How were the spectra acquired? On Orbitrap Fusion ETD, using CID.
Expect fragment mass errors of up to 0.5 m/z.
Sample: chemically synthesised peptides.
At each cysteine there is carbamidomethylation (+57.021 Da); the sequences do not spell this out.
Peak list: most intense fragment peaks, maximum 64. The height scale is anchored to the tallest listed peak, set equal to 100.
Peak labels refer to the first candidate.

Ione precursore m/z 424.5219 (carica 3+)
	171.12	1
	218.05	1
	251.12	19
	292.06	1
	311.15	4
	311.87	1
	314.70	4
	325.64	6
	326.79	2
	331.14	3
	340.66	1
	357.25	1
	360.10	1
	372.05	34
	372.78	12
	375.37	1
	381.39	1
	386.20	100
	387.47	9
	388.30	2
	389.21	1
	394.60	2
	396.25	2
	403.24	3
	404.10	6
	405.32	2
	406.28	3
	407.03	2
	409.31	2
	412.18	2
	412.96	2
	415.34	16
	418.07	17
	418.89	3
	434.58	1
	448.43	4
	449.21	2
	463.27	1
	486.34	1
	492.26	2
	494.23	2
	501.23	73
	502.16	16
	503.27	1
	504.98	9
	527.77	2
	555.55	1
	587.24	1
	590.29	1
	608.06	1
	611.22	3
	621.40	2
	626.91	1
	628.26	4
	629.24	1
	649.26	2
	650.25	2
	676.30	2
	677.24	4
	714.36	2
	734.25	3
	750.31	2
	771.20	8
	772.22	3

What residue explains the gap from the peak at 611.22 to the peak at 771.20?
The distance between the peaks is 159.98, which fits the residue mass of cysteine (C) with carbamidomethylation, 160.03.

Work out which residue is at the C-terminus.
It is lysine (K).

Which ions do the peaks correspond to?
501.23,y5
251.12,y5(2+)
331.14,y6(2+)
611.22,b4
771.20,b5
386.20,b5(2+)
527.77,b8(2+)
502.16,y5 13C
772.22,b5 13C

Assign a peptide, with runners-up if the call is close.
- YHFYCPGEAK (99%)

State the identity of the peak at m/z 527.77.
The m/z 527.77 peak is b8(2+), meaning the first 8 residues (YHFYCPGE), charge 2+.